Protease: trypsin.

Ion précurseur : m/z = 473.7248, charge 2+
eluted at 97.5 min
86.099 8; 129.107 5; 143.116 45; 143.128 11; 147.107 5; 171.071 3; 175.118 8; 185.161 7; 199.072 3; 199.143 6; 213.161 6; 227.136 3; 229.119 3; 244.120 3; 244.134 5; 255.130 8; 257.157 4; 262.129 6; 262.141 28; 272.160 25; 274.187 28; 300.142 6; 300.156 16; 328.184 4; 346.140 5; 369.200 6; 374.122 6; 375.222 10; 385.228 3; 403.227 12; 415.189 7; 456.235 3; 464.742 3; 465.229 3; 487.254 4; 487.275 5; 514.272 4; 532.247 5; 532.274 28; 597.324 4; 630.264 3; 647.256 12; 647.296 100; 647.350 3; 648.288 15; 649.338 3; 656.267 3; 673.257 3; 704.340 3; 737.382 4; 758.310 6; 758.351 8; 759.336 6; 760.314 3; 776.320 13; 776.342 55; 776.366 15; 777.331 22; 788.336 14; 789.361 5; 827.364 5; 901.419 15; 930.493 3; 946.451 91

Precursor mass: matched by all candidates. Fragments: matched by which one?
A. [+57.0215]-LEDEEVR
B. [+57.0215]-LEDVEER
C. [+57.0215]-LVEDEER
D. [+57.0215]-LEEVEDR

A
Per candidate, the matched b and y ions number 9 for A, 6 for B, 2 for C and 4 for D.

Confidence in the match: probable
Interpreted peaks: y5 647.296; p 946.451; y6 776.342; a1 143.116; y2 274.187; y4 532.274; a2 272.160; b2 300.156; y3 403.227; immonium L/I 86.099; y1 175.118; b3 415.189; int EDE 374.122; y4-H2O 514.272; y2-NH3 257.157; int EV 229.119; y5-NH3 630.264; b5 673.257